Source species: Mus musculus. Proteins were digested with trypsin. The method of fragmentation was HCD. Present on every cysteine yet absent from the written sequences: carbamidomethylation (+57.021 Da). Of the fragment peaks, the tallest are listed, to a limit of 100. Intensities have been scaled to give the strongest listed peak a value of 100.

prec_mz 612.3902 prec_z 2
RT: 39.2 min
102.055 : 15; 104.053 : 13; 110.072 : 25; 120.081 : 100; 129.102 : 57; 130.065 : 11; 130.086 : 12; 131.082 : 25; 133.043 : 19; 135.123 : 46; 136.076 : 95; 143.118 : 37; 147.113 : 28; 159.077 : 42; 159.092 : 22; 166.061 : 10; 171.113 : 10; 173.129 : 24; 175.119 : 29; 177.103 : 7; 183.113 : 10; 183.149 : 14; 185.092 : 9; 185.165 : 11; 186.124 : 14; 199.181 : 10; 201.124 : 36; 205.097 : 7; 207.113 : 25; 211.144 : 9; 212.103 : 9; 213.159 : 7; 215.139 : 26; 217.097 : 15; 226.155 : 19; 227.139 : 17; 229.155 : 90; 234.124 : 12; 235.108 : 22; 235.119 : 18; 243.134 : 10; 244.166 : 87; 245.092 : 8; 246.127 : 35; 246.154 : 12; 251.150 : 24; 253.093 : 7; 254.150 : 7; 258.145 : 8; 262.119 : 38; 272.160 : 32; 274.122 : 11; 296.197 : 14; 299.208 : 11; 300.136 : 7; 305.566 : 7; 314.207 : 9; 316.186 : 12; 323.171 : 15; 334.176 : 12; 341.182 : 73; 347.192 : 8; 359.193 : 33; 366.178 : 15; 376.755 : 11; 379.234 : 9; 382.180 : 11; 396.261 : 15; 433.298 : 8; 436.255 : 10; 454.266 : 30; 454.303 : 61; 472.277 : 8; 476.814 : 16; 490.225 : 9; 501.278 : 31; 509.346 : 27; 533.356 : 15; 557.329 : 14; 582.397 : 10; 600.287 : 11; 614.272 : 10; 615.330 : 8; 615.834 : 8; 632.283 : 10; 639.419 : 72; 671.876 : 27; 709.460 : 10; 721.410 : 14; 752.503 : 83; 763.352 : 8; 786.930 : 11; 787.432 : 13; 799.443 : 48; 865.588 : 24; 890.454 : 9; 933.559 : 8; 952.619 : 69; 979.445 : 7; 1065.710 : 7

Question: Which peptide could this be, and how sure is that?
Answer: SAISILGKPLPK
How sure: near certain
Also possible: none close

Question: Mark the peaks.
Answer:
  147.113 y1
  244.166 y2
  454.303 y4
  582.397 y5
  639.419 y6
  752.503 y7
  376.755 y7++
  865.588 y8
  433.298 y8++
  952.619 y9
  476.814 y9++
  1065.710 y10
  533.356 y10++
  159.077 b2
  272.160 b3
  359.193 b4
  472.277 b5
  129.102 y1-H2O
  130.086 y1-NH3
  226.155 y2-H2O
  227.139 y2-NH3
  254.150 b3-H2O
  341.182 b4-H2O
  454.266 b5-H2O
  131.082 a2
  296.197 int ISI-H2O
  299.208 int LGK
  314.207 int ISI
  396.261 int LGKP

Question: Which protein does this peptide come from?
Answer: Titin (Ttn, A2ASS6), residues 22188 to 22199.

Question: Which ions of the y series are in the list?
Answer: y1, y2, y4, y5, y6, y7, y8, y9 and y10.

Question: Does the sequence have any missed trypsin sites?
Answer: There are none.

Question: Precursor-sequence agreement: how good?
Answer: Theoretical m/z = 612.3897, thus error = +0.8 ppm.